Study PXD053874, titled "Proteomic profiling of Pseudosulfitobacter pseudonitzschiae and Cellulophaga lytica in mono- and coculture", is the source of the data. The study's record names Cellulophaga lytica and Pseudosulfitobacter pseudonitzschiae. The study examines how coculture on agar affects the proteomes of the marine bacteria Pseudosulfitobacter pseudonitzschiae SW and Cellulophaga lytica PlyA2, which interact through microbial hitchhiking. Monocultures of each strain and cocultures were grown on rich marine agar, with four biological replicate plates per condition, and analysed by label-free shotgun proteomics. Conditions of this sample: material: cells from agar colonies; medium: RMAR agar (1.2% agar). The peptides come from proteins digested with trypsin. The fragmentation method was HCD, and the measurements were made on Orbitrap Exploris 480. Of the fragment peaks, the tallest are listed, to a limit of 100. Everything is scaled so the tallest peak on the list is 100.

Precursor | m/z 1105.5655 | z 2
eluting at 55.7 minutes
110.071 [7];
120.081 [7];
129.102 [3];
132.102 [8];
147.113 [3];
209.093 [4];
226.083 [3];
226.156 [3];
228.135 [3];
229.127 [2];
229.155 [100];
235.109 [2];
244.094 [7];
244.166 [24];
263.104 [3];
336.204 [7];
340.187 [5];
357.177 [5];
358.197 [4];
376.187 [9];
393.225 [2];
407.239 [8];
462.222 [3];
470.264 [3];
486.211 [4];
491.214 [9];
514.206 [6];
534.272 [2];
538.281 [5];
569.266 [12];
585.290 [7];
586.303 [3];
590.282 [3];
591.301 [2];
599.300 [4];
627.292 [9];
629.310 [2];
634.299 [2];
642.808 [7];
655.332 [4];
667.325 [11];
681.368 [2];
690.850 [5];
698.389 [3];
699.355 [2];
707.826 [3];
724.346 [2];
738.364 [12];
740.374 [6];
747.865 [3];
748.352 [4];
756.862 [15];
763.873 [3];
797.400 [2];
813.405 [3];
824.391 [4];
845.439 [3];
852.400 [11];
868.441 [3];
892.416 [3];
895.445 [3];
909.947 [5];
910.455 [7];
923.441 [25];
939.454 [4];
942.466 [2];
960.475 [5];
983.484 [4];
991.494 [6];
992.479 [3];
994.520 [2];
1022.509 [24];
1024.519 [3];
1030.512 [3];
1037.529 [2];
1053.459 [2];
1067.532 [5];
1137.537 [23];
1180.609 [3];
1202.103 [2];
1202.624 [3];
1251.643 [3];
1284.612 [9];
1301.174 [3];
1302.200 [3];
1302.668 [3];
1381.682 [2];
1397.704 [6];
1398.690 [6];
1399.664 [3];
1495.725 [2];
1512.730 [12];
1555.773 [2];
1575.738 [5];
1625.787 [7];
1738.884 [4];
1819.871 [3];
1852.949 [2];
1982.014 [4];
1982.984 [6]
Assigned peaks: 132.102: y1 +L | 229.155: y2 +P | 358.197: y3 +E | 336.204: b3 +VVH | 407.239: b4 +A | 538.281: b5 +M | 667.325: b6 +E | 738.364: b7 +A | 852.400: b8 +N | 923.441: b9 +A | 1022.509: b10 +V | 1137.537: b11 +D | 569.266: b11(2+) | 1284.612: b12 +F | 642.808: b12(2+) | 1397.704: b13 +L | 699.355: b13(2+) | 1512.730: b14 +D | 756.862: b14(2+) | 1625.787: b15 +L | 813.405: b15(2+) | 1738.884: b16 +L | 1852.949: b17 +N | 991.494: b18(2+) +E | 340.187: y3-H2O | 634.299: b12-NH3(2+) | 747.865: b14-H2O(2+) | 748.352: b14-NH3(2+) | 895.445: a9 | 994.520: a10 | 226.083: internal-NE-H2O | 228.135: internal-LN | 235.109: internal-DF-CO | 244.094: internal-NE | 263.104: internal-DF | 357.177: internal-LNE | 376.187: internal-DFL | 470.264: internal-LLNE | 491.214: internal-DFLD | 110.071: immonium H | 120.081: immonium F
Suggested sequence: VVHAMEANAVDFLDLLNEPL (0.99)
Calculated mass: 2209.1089 Da; Mass error: +3.4 ppm; Intensity explained: 64%; Cleavages seen: 17 of 19; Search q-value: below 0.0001; Protein match: MotA/TolQ/ExbB proton channel (Celly_2039, F0RDV0); Species: Cellulophaga lytica; Measured neutral mass: 2209.116 Da; Order not fixed by the main ion series: V1-H3